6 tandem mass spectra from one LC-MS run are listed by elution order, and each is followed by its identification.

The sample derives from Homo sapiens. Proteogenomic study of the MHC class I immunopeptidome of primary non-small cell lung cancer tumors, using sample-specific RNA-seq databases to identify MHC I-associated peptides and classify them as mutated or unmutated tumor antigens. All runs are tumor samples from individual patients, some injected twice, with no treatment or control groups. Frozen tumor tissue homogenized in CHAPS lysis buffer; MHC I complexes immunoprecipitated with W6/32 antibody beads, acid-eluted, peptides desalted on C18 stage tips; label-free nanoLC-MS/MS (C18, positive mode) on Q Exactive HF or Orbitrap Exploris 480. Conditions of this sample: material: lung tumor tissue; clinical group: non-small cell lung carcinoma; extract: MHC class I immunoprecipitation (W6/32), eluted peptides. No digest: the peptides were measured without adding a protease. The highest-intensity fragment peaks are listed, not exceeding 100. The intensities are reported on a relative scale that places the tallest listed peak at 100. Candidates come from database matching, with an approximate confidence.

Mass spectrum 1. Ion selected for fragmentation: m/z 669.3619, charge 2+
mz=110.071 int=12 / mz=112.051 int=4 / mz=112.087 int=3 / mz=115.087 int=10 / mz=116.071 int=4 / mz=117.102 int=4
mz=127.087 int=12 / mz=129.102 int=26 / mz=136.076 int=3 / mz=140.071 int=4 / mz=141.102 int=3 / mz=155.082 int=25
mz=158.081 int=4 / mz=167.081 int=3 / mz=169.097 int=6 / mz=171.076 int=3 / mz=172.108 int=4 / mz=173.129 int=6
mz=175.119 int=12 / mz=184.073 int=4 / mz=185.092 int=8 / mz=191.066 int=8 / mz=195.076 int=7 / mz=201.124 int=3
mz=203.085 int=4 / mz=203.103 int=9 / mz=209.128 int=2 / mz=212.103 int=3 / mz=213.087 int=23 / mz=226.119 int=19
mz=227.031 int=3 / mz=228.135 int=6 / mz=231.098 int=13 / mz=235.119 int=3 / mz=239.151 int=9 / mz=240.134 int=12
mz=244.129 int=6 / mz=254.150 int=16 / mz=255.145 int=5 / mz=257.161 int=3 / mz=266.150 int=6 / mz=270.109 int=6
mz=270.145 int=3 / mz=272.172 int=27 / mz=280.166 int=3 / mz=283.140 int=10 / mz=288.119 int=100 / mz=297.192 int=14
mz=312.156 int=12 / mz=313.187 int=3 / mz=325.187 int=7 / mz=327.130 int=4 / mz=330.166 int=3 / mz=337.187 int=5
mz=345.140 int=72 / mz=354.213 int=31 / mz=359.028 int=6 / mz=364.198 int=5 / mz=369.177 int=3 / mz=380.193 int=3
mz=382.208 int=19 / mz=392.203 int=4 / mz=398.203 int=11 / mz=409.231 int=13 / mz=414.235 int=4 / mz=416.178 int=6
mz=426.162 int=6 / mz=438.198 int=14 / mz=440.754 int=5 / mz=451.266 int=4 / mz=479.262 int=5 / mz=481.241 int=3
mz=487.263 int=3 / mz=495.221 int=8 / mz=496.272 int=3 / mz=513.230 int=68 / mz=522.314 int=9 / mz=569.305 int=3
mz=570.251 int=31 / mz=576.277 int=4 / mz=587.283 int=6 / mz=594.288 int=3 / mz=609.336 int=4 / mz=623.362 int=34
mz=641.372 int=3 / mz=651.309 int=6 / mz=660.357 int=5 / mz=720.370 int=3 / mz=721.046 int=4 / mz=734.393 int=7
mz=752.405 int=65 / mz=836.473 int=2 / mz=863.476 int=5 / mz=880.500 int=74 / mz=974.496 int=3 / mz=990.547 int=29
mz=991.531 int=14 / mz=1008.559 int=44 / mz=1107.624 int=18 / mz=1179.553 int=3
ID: ETVQKETIHPR [almost certain]
Calculated mass: 1336.7099 Da | Mass error: -0.5 ppm | Share of listed intensity explained: 38% | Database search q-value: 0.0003
What each peak is: [(175.119, "y1"), (272.172, "y2"), (409.231, "y3"), (522.314, "y4"), (623.362, "y5"), (752.405, "y6"), (880.500, "y7"), (440.754, "y7^2"), (1008.559, "y8"), (1107.624, "y9"), (231.098, "b2"), (330.166, "b3"), (255.145, "y2-NH3"), (392.203, "y3-NH3"), (734.393, "y6-H2O"), (863.476, "y7-NH3"), (990.547, "y8-H2O"), (991.531, "y8-NH3"), (496.272, "y8-NH3^2"), (213.087, "b2-H2O"), (312.156, "b3-H2O"), (203.103, "a2"), (660.357, "parent-H2O^2"), (481.241, "int(ETIH)"), (110.071, "immonium H"), (112.087, "immonium R-NH3")]

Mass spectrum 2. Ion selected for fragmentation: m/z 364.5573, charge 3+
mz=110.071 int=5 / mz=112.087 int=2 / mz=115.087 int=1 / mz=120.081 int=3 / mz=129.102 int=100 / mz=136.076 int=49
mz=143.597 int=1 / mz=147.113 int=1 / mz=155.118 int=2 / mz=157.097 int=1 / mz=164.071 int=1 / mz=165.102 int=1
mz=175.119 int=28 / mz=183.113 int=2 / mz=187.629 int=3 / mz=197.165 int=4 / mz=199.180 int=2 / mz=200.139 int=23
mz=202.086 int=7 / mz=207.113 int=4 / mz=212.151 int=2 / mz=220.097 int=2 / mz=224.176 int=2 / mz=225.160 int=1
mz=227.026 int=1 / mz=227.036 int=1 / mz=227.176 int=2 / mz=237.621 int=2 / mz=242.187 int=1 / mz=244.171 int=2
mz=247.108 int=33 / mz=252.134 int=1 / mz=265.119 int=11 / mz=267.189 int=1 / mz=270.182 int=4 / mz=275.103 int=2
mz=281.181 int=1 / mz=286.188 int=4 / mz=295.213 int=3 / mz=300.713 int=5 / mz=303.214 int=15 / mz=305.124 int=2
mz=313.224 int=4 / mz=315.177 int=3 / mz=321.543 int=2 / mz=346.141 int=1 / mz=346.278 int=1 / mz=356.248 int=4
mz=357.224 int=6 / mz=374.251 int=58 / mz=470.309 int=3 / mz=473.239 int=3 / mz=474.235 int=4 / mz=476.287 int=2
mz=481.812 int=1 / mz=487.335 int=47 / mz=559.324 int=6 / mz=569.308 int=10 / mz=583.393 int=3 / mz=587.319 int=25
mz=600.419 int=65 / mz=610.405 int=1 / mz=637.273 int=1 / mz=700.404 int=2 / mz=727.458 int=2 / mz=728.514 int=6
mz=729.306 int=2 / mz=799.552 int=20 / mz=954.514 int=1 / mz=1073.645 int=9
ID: EYAKLLAKR [almost certain]
Calculated mass: 1090.6499 Da | Mass error: +0.2 ppm | Share of listed intensity explained: 64% | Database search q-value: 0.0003
What each peak is: [(175.119, "y1"), (303.214, "y2"), (374.251, "y3"), (187.629, "y3^2"), (487.335, "y4"), (244.171, "y4^2"), (600.419, "y5"), (300.713, "y5^2"), (728.514, "y6"), (799.552, "y7"), (267.189, "y7^3"), (481.812, "y8^2"), (321.543, "y8^3"), (286.188, "y2-NH3"), (143.597, "y2-NH3^2"), (357.224, "y3-NH3"), (470.309, "y4-NH3"), (583.393, "y5-NH3"), (356.248, "y6-NH3^2"), (275.103, "b2-H2O"), (346.141, "b3-H2O"), (474.235, "b4-H2O"), (237.621, "b4-H2O^2"), (587.319, "b5-H2O"), (700.404, "b6-H2O"), (265.119, "a2"), (199.180, "int(LL-CO)"), (200.139, "int(AK)"), (227.176, "int(LL)"), (242.187, "int(KL)"), (313.224, "int(AKL)"), (476.287, "int(YAKL)"), (112.087, "immonium R-NH3"), (136.076, "immonium Y")]

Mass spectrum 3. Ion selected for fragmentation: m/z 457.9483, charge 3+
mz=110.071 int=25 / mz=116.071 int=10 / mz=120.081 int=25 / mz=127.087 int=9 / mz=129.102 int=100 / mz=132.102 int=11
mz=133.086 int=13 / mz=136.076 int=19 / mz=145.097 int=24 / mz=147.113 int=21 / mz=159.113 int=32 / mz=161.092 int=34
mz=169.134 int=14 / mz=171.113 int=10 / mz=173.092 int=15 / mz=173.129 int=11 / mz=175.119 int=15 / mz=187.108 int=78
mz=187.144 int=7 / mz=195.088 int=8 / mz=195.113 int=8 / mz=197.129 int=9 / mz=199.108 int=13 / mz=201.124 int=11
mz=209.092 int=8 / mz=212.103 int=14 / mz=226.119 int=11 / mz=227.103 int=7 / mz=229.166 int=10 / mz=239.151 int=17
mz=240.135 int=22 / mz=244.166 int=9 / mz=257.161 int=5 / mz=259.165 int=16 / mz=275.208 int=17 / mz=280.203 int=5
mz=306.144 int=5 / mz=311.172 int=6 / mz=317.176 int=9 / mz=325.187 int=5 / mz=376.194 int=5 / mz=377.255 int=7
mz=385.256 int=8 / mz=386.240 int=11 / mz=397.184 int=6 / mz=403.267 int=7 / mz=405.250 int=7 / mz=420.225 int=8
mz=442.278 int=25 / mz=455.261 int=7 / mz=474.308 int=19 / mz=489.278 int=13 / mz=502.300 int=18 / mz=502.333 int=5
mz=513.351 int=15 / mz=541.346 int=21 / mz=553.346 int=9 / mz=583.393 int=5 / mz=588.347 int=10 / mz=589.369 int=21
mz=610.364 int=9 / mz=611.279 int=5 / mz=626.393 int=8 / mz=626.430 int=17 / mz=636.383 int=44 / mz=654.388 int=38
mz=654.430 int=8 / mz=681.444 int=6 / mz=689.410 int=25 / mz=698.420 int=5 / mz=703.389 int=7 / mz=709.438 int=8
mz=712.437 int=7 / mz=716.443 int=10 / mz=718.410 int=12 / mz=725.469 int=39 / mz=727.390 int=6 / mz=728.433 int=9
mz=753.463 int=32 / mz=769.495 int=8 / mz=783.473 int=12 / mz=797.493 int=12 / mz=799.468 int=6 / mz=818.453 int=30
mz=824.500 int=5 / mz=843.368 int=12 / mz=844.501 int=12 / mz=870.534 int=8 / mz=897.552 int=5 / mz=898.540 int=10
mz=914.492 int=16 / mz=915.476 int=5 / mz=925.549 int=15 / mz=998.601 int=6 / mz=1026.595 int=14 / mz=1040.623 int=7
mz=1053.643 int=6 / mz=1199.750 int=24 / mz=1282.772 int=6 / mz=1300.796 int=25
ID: ATIRVLESVQKK [almost certain]
Calculated mass: 1370.8245 Da | Mass error: -1.1 ppm | Share of listed intensity explained: 26% | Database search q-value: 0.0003
What each peak is: [(147.113, "y1"), (275.208, "y2"), (403.267, "y3"), (502.333, "y4"), (589.369, "y5"), (718.410, "y6"), (1199.750, "y10"), (1300.796, "y11"), (173.092, "b2"), (442.278, "b4"), (541.346, "b5"), (654.430, "b6"), (783.473, "b7"), (129.102, "y1-H2O"), (385.256, "y3-H2O"), (386.240, "y3-NH3"), (145.097, "a2"), (513.351, "a5")]

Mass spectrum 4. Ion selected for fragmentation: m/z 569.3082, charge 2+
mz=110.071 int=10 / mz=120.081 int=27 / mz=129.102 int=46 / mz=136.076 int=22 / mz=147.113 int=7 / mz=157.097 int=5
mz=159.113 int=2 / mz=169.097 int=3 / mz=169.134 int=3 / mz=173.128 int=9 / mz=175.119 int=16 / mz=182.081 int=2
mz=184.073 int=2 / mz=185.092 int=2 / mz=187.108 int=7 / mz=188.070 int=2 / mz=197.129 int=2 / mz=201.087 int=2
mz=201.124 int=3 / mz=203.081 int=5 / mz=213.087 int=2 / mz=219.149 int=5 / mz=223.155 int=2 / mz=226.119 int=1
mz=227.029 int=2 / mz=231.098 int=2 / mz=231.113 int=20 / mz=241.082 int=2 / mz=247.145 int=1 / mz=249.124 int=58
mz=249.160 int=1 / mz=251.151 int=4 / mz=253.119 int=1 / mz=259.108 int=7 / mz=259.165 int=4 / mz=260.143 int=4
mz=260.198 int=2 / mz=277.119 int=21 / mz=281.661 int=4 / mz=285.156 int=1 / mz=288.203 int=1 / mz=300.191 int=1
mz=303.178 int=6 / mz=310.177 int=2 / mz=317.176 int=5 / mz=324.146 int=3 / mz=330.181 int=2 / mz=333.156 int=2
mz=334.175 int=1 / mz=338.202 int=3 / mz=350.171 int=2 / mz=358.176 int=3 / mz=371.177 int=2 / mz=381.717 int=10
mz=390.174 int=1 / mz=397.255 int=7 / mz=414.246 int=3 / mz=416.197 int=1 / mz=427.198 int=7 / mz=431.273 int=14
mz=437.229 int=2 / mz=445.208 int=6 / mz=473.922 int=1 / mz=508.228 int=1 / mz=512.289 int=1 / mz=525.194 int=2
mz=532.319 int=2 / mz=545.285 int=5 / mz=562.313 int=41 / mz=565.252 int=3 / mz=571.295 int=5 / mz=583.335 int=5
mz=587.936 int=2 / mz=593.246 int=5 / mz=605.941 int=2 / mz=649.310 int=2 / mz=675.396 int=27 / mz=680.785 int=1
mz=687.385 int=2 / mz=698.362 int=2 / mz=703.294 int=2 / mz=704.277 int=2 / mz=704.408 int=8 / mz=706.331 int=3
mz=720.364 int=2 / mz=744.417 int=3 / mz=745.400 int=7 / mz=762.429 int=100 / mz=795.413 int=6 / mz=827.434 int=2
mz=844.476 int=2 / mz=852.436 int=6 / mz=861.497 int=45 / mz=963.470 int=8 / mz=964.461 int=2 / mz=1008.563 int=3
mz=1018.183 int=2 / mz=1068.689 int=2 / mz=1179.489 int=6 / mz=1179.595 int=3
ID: EFVSIMKQR [almost certain]
Calculated mass: 1136.6012 Da | Mass error: +0.6 ppm | Share of listed intensity explained: 61% | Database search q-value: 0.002
What each peak is: [(175.119, "y1"), (303.178, "y2"), (431.273, "y3"), (562.313, "y4"), (281.661, "y4^2"), (675.396, "y5"), (338.202, "y5^2"), (762.429, "y6"), (381.717, "y6^2"), (861.497, "y7"), (1008.563, "y8"), (277.119, "b2"), (414.246, "y3-NH3"), (545.285, "y4-NH3"), (744.417, "y6-H2O"), (745.400, "y6-NH3"), (844.476, "y7-NH3"), (259.108, "b2-H2O"), (358.176, "b3-H2O"), (445.208, "b4-H2O"), (249.124, "a2"), (159.113, "int(VS-CO)"), (169.097, "int(VS-H2O)"), (173.128, "int(SI-CO)"), (187.108, "int(VS)"), (201.124, "int(SI)"), (219.149, "int(FV-CO)"), (247.145, "int(FV)"), (260.143, "int(MK)"), (300.191, "int(VSI)"), (334.175, "int(FVS)"), (120.081, "immonium F")]

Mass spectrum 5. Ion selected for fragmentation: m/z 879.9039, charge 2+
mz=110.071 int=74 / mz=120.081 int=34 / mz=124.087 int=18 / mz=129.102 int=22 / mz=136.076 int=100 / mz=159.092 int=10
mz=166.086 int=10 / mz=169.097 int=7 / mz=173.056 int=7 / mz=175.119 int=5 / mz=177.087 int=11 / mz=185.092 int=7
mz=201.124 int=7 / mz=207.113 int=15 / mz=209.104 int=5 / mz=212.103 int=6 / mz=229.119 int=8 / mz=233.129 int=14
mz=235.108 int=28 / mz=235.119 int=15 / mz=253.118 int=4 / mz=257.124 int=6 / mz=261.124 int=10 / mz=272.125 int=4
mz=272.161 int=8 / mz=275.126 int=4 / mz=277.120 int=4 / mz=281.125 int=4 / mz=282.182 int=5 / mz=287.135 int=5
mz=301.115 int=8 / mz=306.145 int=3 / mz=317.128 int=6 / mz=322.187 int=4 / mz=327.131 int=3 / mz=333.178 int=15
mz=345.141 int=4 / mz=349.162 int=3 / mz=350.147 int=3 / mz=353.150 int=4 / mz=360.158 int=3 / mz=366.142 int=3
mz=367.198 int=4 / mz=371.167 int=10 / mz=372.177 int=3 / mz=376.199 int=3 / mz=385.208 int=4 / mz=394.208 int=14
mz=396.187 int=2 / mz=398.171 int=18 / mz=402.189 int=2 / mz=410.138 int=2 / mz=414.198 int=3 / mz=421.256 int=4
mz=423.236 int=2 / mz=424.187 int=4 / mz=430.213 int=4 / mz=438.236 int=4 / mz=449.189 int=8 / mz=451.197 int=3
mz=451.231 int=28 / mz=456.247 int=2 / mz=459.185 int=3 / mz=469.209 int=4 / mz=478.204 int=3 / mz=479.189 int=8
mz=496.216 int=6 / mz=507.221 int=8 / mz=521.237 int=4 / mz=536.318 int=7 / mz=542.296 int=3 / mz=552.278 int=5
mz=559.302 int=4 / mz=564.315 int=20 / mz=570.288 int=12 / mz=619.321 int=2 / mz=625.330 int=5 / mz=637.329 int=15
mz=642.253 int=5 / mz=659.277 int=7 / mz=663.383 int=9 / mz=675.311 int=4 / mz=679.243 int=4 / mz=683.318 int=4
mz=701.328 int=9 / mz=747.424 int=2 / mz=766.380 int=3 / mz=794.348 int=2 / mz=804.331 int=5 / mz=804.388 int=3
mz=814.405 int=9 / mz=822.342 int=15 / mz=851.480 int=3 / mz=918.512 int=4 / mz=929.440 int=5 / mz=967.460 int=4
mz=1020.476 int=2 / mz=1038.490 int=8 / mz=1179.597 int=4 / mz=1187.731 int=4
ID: YAYAPSSLGGAMIDGQSA [highly likely]
Calculated mass: 1757.7931 Da | Mass error: +0.1 ppm | Share of listed intensity explained: 27% | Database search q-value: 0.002
What each peak is: [(177.087, "y2"), (235.108, "b2"), (398.171, "b3"), (469.209, "b4"), (967.460, "b10"), (1038.490, "b11"), (287.135, "y3-H2O"), (345.141, "y4-NH3"), (459.185, "y5-H2O"), (451.197, "b4-H2O"), (1020.476, "b11-H2O"), (207.113, "a2"), (272.125, "int(PSS)"), (301.115, "int(DGQ)"), (306.145, "int(AYA)"), (317.128, "int(GGAM)"), (360.158, "int(MID)"), (385.208, "int(PSSL)"), (414.198, "int(IDGQ)"), (136.076, "immonium Y")]

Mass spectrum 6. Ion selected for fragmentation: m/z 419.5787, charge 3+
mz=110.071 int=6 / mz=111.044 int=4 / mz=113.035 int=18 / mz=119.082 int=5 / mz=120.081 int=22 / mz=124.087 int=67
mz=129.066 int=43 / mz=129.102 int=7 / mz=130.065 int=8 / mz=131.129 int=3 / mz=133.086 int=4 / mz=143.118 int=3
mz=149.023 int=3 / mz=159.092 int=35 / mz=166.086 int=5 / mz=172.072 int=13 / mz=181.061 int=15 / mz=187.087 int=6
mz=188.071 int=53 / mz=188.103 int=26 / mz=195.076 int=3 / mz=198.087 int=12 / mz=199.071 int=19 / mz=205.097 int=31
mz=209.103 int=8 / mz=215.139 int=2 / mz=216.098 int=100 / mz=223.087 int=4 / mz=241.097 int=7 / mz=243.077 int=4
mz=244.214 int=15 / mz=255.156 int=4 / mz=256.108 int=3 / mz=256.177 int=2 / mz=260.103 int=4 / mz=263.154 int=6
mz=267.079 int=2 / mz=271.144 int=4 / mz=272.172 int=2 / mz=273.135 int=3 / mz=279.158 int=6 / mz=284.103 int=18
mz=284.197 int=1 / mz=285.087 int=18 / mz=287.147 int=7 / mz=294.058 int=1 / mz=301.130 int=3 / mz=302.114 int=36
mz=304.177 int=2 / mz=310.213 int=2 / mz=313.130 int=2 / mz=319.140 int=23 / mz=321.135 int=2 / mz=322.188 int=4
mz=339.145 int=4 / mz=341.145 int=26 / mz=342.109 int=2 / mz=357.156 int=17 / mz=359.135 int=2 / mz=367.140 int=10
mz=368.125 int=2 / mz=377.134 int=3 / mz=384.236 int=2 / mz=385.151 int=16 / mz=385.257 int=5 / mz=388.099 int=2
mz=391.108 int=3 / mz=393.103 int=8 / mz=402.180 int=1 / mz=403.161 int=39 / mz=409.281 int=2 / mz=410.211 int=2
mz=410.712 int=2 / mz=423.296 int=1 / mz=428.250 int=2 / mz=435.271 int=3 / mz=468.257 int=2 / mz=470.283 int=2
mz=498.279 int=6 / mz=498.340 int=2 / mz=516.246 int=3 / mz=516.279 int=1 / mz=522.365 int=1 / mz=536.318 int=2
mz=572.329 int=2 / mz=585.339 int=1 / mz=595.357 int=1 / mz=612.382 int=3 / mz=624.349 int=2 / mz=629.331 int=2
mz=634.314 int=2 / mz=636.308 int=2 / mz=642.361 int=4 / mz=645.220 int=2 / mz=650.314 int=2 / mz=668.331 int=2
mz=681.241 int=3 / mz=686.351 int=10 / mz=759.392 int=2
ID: RVQNFNLPRL [highly likely]
Calculated mass: 1255.7149 Da | Mass error: -0.5 ppm | Share of listed intensity explained: 5% | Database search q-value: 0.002
What each peak is: [(385.257, "y3"), (498.340, "y4"), (612.382, "y5"), (256.177, "b2"), (384.236, "b3"), (498.279, "b4"), (759.392, "b6"), (595.357, "y5-NH3"), (120.081, "b2-NH3^2"), (470.283, "a4")]